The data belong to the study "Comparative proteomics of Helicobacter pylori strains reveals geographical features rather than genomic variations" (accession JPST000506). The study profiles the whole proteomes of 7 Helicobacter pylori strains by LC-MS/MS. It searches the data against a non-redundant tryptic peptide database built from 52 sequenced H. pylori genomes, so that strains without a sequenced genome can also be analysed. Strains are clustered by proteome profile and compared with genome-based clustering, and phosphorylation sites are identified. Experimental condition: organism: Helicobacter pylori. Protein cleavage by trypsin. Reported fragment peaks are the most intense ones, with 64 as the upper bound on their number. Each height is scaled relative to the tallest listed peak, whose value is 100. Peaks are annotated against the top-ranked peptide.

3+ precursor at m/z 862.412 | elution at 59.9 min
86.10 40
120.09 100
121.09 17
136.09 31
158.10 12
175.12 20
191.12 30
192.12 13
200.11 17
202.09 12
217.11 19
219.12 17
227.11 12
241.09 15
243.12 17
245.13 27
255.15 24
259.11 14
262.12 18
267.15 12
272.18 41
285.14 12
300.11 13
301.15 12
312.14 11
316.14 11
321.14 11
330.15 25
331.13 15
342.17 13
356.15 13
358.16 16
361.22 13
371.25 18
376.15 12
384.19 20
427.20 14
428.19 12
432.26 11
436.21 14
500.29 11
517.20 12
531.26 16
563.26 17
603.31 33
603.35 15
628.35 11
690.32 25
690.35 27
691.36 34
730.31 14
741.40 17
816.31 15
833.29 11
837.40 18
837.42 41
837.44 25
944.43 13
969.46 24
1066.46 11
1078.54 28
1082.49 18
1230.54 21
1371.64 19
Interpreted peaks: 175.12 y1 | 255.15 y2-17 | 272.18 y2 | 371.25 y3 | 500.29 y4 | 531.26 y9-17^2 | 628.35 y5 | 741.40 y6 | 1078.54 y9
Match: EAVVAPEEAYGVYESSYLQEVPR
Estimated confidence: 90%
Modified residues: none
Formula: C116H173N27O40
Calculated mass: 2584.2333 Da
Share of listed intensity explained: 15%
Protein match: Peptidyl-prolyl cis-trans isomerase (HGK51_05345, A0ABD7CCZ6)
Peptide ends: one end was not made by the enzyme
Order taken from the database: E1-E14, S15-Y17